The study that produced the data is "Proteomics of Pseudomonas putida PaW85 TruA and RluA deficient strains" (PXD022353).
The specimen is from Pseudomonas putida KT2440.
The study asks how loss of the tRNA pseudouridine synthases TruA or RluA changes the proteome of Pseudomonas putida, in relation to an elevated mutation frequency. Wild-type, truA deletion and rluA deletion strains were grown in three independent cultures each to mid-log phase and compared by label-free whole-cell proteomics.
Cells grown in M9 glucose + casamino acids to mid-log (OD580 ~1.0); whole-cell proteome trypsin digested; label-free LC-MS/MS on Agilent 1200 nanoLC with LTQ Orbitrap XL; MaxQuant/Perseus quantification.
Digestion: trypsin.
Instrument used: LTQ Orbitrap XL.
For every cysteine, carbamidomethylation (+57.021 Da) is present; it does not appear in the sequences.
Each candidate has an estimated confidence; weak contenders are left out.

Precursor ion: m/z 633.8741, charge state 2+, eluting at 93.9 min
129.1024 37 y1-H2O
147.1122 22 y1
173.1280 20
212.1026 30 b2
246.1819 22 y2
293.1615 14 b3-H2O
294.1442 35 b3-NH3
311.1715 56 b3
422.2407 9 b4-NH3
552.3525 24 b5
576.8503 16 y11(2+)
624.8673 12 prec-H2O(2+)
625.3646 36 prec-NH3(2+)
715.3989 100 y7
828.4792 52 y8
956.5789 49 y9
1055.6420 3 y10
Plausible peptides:
1) NPVKLPSGVEVK | confident, 99%
Chemical formula: C57H99N15O17; Matched intensity: 96%; Bond coverage: 7 of 11; Protein: Large ribosomal subunit protein uL6 (rplF, Q88QM0); Residues: 7-18; Protein's organism: Pseudomonas putida